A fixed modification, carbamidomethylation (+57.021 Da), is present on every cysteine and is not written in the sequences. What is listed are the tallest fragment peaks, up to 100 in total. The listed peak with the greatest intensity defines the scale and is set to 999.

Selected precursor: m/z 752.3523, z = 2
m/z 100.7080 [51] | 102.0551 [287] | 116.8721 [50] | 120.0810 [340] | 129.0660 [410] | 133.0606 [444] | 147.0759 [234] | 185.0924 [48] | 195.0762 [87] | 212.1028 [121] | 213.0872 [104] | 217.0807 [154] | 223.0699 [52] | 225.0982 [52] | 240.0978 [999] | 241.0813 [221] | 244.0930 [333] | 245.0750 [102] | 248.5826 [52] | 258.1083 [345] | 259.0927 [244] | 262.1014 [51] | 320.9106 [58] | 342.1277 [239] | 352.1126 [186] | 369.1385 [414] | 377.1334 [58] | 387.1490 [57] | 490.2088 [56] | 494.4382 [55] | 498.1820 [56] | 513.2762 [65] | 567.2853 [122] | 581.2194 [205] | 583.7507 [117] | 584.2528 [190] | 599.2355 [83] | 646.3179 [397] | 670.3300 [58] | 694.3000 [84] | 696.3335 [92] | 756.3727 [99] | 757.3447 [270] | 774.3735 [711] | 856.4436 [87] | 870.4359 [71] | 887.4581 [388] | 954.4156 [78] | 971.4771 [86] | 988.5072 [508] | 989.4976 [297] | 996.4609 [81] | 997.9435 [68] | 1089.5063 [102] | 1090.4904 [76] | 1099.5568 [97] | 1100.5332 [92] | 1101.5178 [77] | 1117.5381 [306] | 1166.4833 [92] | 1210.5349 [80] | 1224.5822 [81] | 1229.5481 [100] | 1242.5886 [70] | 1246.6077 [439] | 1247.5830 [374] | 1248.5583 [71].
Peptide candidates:
- EQEETIQRIDEN: 99%
Precursor mass error: +3.4 ppm
Intensity explained: 63%
Backbone bonds with an ion: 10 of 11
From protein: Syntaxin-5 (STX5, Q13190)
Residues: 296-307
Order not fixed by the main ion series: E1-Q2
Fragment ions: 240.0978: b(2)-H2O; 774.3735: y(6); 988.5072: y(8); 133.0606: y(1); 1246.6077: y(10); 369.1385: b(3)-H2O; 646.3179: y(5); 887.4581: y(7); 258.1083: b(2); 244.0930: y(2)-H2O; 1117.5381: y(9); 102.0551: a(1); 757.3447: y(6)-NH3; 259.0927: internal EE; 241.0813: b(2)-NH3; 245.0750: y(2)-NH3; 1229.5481: y(10)-NH3; 756.3727: y(6)-H2O; 1099.5568: y(9)-H2O; 1100.5332: y(9)-NH3; 971.4771: y(8)-NH3; 599.2355: b(5)-H2O; 1224.5822: b(10)-H2O; 996.4609: b(8)-H2O; 870.4359: y(7)-NH3; 1242.5886: b(10); 513.2762: internal QRID; 377.1334: y(3); 387.1490: b(3); 490.2088: y(4); 498.1820: b(4)-H2O; 262.1014: y(2)

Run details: Origin (species): Homo sapiens. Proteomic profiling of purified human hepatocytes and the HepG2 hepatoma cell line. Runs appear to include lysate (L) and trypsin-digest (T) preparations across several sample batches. Experimental condition: method: Q Exactive, LC-MS/MS. Fragmented using HCD.